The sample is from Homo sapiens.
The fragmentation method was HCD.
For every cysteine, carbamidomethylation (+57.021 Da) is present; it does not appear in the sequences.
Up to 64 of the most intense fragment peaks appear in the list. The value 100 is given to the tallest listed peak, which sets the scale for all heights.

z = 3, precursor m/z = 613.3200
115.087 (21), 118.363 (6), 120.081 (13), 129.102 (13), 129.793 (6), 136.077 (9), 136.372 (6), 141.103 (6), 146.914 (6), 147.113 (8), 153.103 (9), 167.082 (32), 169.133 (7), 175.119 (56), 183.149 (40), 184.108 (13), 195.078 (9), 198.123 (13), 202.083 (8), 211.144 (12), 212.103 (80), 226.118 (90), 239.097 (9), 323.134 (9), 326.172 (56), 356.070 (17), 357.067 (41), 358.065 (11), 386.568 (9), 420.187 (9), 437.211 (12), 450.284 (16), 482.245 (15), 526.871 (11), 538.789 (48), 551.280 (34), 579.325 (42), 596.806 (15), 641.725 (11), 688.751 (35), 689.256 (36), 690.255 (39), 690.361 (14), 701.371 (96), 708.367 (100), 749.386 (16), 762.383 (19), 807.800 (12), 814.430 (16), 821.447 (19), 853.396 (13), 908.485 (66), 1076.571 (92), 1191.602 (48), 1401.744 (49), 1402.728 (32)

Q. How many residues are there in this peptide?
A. It has 16 residues.

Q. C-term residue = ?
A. R = arginine.

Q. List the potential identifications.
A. PNPQPIDPASLEEFKR (confidence 99%)

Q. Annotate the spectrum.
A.
- 120.08: imm(F)
- 175.12: y_1
- 183.15: PI-CO internal
- 184.11: a_2
- 195.08: b_2-NH3
- 198.12: PQ-CO internal
- 211.14: PI internal
- 212.10: b_2
- 226.12: PQ internal
- 326.17: PID internal
- 420.19: b_4-NH3
- 437.21: b_4
- 450.28: y_3
- 538.79: y_9 2+
- 551.28: PQPID internal
- 579.33: y_4
- 690.36: y_5-H2O
- 701.37: y_12 2+
- 708.37: y_5
- 762.38: b_7
- 821.45: y_6
- 908.49: y_7
- 1076.57: y_9
- 1191.60: y_10
- 1401.74: y_12